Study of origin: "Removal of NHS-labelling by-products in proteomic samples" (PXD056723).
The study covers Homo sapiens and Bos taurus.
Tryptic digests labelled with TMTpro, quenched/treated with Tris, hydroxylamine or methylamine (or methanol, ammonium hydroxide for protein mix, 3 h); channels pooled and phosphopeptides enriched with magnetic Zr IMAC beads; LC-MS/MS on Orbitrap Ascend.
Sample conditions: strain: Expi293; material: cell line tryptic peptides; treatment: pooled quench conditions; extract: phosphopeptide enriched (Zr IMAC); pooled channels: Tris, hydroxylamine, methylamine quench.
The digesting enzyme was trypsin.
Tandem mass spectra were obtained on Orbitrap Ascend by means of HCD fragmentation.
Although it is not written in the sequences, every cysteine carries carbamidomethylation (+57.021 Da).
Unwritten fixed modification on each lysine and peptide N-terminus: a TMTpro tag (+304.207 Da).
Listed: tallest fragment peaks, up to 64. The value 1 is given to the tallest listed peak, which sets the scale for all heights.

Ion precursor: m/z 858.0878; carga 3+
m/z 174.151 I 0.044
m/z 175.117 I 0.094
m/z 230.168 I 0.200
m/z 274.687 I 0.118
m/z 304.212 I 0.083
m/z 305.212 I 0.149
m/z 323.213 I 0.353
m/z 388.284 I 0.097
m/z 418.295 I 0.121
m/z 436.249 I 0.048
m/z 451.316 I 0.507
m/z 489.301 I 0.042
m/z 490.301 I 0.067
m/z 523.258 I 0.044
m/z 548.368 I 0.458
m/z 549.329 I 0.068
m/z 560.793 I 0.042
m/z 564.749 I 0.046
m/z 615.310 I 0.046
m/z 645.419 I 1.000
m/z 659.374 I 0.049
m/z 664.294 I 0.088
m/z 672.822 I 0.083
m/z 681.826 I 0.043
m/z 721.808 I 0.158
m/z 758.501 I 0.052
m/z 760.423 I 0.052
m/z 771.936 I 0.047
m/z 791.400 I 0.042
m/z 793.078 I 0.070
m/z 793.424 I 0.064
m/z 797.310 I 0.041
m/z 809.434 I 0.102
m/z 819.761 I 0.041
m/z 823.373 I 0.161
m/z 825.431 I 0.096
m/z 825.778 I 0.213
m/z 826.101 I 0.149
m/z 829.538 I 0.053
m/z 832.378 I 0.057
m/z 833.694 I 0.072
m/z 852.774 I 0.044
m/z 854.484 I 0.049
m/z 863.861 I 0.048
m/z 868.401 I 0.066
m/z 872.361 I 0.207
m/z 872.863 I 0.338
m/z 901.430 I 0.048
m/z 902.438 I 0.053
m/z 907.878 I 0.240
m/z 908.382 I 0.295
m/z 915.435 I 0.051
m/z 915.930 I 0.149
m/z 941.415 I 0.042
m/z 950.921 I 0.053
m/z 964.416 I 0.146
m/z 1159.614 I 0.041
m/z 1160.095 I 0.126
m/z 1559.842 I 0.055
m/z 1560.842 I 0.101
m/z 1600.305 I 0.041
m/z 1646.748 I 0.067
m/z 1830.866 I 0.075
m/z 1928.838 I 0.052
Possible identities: {"ERS[+79.9663]GGEQAQDWDALPPK": "99%"}
Mods: phosphorylation on S3 | Theoretical neutral mass: 2571.2616 Da | Precursor mass error: -7.8 ppm | Intensity explained: 61% | Protein: Ribosomal RNA small subunit methyltransferase NEP1 (EMG1, Q92979) | Location: 12-28 | Protein's organism: Homo sapiens | Residues whose order the peaks leave open: E1-Q7, A8-Q9, W11-D12
Ion assignments: [(274.69, "y2++"), (305.21, "tag ion"), (323.21, "y3++"), (451.32, "y1+"), (548.37, "y2+"), (564.75, "b7++"), (615.31, "b9-H3PO4++"), (645.42, "y3+"), (659.37, "b3-H3PO4+"), (664.29, "b9++"), (672.82, "b10-H3PO4++"), (721.81, "b10++"), (758.50, "y4+"), (823.37, "b12-H3PO4++"), (825.43, "precursor-H3PO4+++"), (829.54, "y5+"), (872.36, "b12++"), (872.86, "b12++ isotope"), (907.88, "b13++"), (908.38, "b13++ isotope"), (915.44, "b14-H3PO4++"), (964.42, "b14++")]